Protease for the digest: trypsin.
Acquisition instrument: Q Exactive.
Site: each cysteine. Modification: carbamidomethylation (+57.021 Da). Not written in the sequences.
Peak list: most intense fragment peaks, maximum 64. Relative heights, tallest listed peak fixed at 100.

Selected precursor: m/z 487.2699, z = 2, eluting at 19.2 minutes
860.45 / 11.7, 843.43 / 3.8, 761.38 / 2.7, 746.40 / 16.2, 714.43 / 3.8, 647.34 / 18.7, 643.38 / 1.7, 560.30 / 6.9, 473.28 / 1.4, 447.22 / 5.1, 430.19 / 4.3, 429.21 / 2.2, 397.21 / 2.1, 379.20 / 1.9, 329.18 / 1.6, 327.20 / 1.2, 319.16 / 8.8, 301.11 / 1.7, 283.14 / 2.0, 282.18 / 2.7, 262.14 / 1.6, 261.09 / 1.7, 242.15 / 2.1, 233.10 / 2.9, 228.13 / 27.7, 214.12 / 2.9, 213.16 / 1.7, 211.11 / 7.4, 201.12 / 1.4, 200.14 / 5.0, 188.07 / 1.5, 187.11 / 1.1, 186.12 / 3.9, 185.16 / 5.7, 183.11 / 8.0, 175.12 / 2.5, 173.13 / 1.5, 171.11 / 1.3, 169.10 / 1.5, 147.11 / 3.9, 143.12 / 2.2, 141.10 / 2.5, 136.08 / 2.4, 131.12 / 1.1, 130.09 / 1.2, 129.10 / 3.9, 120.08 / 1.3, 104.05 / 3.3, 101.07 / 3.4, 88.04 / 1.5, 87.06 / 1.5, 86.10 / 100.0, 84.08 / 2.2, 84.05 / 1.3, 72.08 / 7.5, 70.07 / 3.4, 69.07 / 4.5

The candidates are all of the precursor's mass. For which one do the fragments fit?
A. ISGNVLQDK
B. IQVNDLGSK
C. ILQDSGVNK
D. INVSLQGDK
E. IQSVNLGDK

D. Count the b and y ions that match: 4 for A, 3 for B, 2 for C, 10 for D and 6 for E.

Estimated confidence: 0.99
Identified fragments:
147.11	y1
262.14	y2
319.16	y3
447.22	y4
560.30	y5
647.34	y6
746.40	y7
860.45	y8
228.13	b2
327.20	b3
129.10	y1-H2O
130.09	y1-NH3
429.21	y4-H2O
430.19	y4-NH3
843.43	y8-NH3
211.11	b2-NH3
397.21	b4-NH3
200.14	a2
169.10	internal-VS-H2O
173.13	internal-SL-CO
183.11	internal-SL-H2O
186.12	internal-NV-CO
187.11	internal-VS
201.12	internal-SL
214.12	internal-NV
242.15	internal-LQ
301.11	internal-QGD
329.18	internal-SLQ
72.08	imm V
84.05	imm Q-NH3
84.08	imm K-NH3
86.10	imm L/I
87.06	imm N
88.04	imm D
101.07	imm Q